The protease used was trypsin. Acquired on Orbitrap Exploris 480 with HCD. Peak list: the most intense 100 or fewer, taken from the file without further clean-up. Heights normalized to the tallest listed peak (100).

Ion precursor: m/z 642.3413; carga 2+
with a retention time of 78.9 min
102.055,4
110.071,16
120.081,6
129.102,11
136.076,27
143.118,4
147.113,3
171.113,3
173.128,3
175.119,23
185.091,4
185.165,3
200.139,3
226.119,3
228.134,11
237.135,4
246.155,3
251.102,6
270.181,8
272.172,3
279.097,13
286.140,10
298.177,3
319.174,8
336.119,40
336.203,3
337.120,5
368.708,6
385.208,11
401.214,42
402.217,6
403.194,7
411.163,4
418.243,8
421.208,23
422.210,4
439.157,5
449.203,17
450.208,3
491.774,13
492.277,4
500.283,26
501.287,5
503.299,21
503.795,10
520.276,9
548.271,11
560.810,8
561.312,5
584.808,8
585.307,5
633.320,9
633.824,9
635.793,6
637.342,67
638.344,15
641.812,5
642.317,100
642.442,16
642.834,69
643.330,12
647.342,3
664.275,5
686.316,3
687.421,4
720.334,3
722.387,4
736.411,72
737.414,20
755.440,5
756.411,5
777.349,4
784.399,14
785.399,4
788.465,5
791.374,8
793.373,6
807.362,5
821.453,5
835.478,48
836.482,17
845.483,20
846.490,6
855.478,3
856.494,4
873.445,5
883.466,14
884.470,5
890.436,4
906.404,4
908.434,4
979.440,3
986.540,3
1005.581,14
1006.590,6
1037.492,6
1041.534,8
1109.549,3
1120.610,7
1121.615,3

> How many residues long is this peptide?
Residues: 11.

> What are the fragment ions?
175.119 y1 +R; 401.214 y3 +PE; 500.283 y4 +V; 637.342 y5 +H; 319.174 y5²⁺; 736.411 y6 +V; 368.708 y6²⁺; 835.478 y7 +V; 418.243 y7²⁺; 1005.581 y9 +GL; 503.299 y9²⁺; 1120.610 y10 +D; 560.810 y10²⁺; 279.097 b2 +YD; 336.119 b3 +G; 449.203 b4 +L; 548.271 b5 +V; 647.342 b6 +V; 784.399 b7 +H; 883.466 b8 +V; 251.102 a2; 421.208 a4; 520.276 a5; 633.824 parent-NH3²⁺; 143.118 GL-CO internal; 171.113 GL internal; 237.135 VH internal; 270.181 GLV internal; 286.140 DGL internal; 336.203 VVH internal; 385.208 DGLV internal; 102.055 imm(E); 110.071 imm(H); 136.076 imm(Y); 337.120 b3 M+1; 402.217 y3 M+1; 422.210 a4 M+1; 450.208 b4 M+1; 501.287 y4 M+1; 561.312 y10²⁺ M+1; 638.344 y5 M+1; 737.414 y6 M+1; 785.399 b7 M+1; 836.482 y7 M+1; 884.470 b8 M+1; 1006.590 y9 M+1; 1121.615 y10 M+1

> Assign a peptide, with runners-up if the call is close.
YDGLVVHVPER (very strong)

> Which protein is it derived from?
Ferredoxin, 2Fe-2S (fdxB2, Q1MFY3, Rhizobium johnstonii), residues 94 to 104 (not unique: other genes encoding it, 2).